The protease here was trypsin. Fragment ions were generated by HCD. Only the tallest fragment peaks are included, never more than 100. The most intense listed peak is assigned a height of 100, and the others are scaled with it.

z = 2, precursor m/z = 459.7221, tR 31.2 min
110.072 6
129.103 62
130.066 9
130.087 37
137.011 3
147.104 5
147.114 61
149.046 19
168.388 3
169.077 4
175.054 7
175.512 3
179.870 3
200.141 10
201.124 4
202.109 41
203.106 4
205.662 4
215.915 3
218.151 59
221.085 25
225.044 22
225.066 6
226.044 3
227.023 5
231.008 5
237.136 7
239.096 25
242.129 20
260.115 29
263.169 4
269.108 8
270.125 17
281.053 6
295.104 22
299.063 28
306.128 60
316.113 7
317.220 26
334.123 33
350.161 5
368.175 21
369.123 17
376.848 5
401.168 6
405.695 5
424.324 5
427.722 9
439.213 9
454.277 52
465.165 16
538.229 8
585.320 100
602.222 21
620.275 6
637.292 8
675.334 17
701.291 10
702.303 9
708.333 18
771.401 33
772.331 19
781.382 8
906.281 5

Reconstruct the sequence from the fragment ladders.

Neutral precursor mass: 917.430 Da, from m/z 459.7221 at charge 2+.

y ions in order from the C-terminus, measured from water plus a proton (19.018):
y1 147.114: +128.096 = K
y2 218.151: +71.037 = A
y3 317.220: +99.069 = V
y4 454.277: +137.057 = H
y5 585.320: +131.043 = M
y6 771.401: +186.081 = W
End of the y ladder to MH+: 147.04 = M(+15.99)

b ladder, starting at 1.007 for a proton, read from the N-terminus:
b2 334.123: +333.116 = a gap that fits M(+15.99) + W (order open)
b3 465.165: +131.042 = M
b4 602.222: +137.057 = H
b5 701.291: +99.069 = V
b6 772.331: +71.040 = A
From the final b ion to the full peptide (MH+, water subtracted): 128.10 = K

This spectrum was matched to M(ox)WMHVAK, which has a computed mass of 917.425 Da.

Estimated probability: 99%
Assigned peaks:
| m/z | ion |
|---|---|
| 585.320 | y5 |
| 129.103 | y1-H2O |
| 147.114 | y1 |
| 306.128 | a2 |
| 218.151 | y2 |
| 454.277 | y4 |
| 130.087 | y1-NH3 |
| 771.401 | y6 |
| 334.123 | b2 |
| 317.220 | y3 |
| 602.222 | b4 |
| 368.175 | internal-MHV |
| 772.331 | b6 |
| 708.333 | b6-CH4SO |
| 270.125 | b2-CH4SO |
| 465.165 | b3 |
| 701.291 | b5 |
| 200.141 | y2-H2O |
| 439.213 | internal-MHVA |
| 427.722 | precursor-CH4SO 2+ |
| 637.292 | b5-CH4SO |
| 269.108 | internal-MH |
| 538.229 | b4-CH4SO |
| 316.113 | b2-H2O |
| 237.136 | internal-HV |
| 110.072 | immonium H |
| 401.168 | b3-CH4SO |
| 201.124 | y2-NH3 |